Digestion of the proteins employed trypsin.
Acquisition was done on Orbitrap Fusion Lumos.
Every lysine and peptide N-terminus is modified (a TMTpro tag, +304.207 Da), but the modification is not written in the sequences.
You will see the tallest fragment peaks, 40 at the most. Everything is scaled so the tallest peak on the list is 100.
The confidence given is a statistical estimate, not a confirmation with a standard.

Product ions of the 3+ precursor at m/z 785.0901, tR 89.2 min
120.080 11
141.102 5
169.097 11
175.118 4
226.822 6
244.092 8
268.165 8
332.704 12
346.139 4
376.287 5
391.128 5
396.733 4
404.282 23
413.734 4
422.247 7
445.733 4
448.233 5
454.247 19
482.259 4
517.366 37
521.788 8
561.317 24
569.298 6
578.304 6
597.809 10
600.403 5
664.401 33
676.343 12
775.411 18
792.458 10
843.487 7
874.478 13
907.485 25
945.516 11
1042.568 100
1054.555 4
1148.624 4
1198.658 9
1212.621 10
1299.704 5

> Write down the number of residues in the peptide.
The peptide has 19 residues.

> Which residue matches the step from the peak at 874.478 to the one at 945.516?
Observed 71.038, residue mass 71.037, matched to alanine (A).

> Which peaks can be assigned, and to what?
immonium F 120.080, internal-PA-CO 141.102, internal-PA 169.097, y1 175.118, internal-QD 244.092, internal-VPA 268.165, a1 376.287, internal-M[+15.9949]QD 391.128, b1 404.282, y4 448.233, internal-PAVVD 482.259, b2 517.366, y10^2 521.788, y5 561.317, b3-CH4SO 600.403, b3 664.401, y6 676.343, y7 775.411, b4 792.458, b5-CH4SO 843.487, y8 874.478, b5 907.485, y9 945.516, y10 1042.568, b6 1054.555, b8-CH4SO 1148.624, y12 1198.658, b8 1212.621, y13 1299.704

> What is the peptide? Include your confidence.
VLM[+15.9949]QDFTGVPAVVDLAAMR [high, 99%]

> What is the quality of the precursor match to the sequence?
With a calculated m/z of 785.0908, the error comes to -0.9 ppm.

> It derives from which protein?
Aconitate hydratase (acnA, Q6MIH9), residues 85 to 103.

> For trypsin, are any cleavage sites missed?
No missed cleavages.